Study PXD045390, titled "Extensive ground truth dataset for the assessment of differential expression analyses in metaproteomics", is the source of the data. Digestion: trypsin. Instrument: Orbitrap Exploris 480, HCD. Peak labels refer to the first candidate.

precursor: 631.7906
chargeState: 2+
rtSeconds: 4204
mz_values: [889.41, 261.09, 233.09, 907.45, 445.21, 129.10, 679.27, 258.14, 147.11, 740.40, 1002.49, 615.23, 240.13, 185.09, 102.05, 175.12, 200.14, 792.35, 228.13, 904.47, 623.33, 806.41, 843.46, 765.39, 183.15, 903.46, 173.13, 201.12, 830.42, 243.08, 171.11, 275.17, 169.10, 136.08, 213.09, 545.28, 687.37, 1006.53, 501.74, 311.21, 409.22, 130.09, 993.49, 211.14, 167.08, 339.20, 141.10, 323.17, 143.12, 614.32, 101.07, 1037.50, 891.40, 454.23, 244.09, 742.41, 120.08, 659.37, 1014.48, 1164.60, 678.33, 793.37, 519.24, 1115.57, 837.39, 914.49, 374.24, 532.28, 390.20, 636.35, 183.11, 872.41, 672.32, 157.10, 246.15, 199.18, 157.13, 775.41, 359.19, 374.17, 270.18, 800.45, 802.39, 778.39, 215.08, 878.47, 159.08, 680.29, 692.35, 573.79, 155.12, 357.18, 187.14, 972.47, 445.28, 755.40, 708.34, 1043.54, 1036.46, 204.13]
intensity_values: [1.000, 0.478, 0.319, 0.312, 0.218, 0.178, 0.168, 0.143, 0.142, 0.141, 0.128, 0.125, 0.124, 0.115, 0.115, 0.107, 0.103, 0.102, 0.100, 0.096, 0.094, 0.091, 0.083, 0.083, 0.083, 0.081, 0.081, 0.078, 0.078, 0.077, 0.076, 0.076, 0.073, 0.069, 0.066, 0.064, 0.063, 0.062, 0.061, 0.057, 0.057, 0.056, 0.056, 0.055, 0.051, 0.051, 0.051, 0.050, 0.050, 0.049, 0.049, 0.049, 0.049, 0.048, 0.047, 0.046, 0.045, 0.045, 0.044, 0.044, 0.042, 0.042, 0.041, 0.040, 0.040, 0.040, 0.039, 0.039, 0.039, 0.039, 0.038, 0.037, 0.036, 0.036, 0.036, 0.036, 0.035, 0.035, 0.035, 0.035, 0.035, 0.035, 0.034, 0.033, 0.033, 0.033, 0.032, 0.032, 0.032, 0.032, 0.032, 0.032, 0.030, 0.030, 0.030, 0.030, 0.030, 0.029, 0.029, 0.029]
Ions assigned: 147.11 = y1 +K, 275.17 = y2 +Q, 390.20 = y3 +D, 519.24 = y4 +E, 679.27 = y5 +C(+57.02), 792.35 = y6 +L, 889.41 = y7 +P, 445.21 = y7++, 1002.49 = y8 +L, 501.74 = y8++, 261.09 = b2 +EM, 374.17 = b3 +L, 129.10 = y1-H2O, 130.09 = y1-NH3, 258.14 = y2-NH3, 243.08 = b2-H2O, 102.05 = a1, 233.09 = a2, 101.07 = imm. Q
Likeliest peptide: EMLPLC(+57.02)EDQK
ID confidence: high, 99%
Mods: carbamidomethylation on C6
Formula: C52H87N13O19S2
Calculated mass: 1261.5683 Da
Share of listed intensity explained: 42%
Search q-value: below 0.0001
Neutral mass: 1261.567 Da
Residues the ladder does not order: E1-M2
Further peaks fit a co-eluting peptide: KATTVGEINEAVM(+15.99)AAANGK (3+, m/z 630.99): 200.14 = b2, 204.13 = y2, 678.33 = y7, 687.37 = b7, 800.45 = b8, 914.49 = b9, 1043.54 = b10